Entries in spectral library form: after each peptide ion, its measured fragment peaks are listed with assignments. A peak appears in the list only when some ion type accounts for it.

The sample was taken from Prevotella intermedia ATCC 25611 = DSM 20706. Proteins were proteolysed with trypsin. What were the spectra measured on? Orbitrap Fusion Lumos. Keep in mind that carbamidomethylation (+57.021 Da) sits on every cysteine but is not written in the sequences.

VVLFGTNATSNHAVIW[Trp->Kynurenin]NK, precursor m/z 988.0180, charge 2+
120.080 10 Imm-F
129.102 11 y1-H2O
171.149 44 a2
199.144 100 b2
244.129 8 y2-NH3
261.156 41 y2
304.165 10 IW[Trp->Kynurenin] internal
312.228 43 b3
434.204 28 y3-NH3
451.231 23 y3
564.315 33 y4
663.383 18 y5
734.420 19 y6
758.880 8 y14++
832.413 13 y15++
871.478 14 y7
888.957 8 y16++
889.458 9 y16++ M+1
1072.551 17 y9
1173.602 23 y10
1244.641 16 y11
1312.666 12 b13
1358.684 16 y12
1411.735 17 b14
1459.732 10 y13
1499.732 14 y14-NH3
1516.752 36 y14
1646.802 9 y15-NH3
1663.821 18 y15
Est. probability: 90%